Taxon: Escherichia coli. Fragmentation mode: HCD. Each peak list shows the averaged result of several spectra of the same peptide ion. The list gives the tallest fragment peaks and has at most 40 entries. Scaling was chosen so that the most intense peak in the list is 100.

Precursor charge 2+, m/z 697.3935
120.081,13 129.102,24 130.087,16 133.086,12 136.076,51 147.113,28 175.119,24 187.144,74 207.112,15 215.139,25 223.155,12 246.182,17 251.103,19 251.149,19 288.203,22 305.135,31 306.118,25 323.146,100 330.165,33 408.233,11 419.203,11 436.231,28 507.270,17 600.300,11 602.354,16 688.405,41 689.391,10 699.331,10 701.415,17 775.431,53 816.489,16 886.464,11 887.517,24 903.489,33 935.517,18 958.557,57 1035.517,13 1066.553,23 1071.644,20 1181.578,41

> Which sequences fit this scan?
ANHLAATIGADIVK
ID confidence: 0.99

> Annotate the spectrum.
323.146,b3
187.144,TI-CO internal
958.557,y10
305.135,b3-H2O
147.113,y1
436.231,b4
306.118,b3-NH3
215.139,TI internal
129.102,y1-H2O
887.517,y9
1071.644,y11
251.149,HL internal
246.182,y2
507.270,b5
130.087,y1-NH3
602.354,y6
816.489,y8
1035.517,b11
223.155,HL-CO internal
408.233,a4
419.203,b4-NH3

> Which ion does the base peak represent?
m/z 323.146: b3, the first 3 residues (ANH), charge 1+.

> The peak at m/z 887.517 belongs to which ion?
m/z 887.517 is due to y9, that is, the last 9 residues (ATIGADIVK), charge 1+.

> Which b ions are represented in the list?
b3, b4, b5 and b11.

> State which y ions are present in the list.
y1, y2, y6, y8, y9, y10 and y11.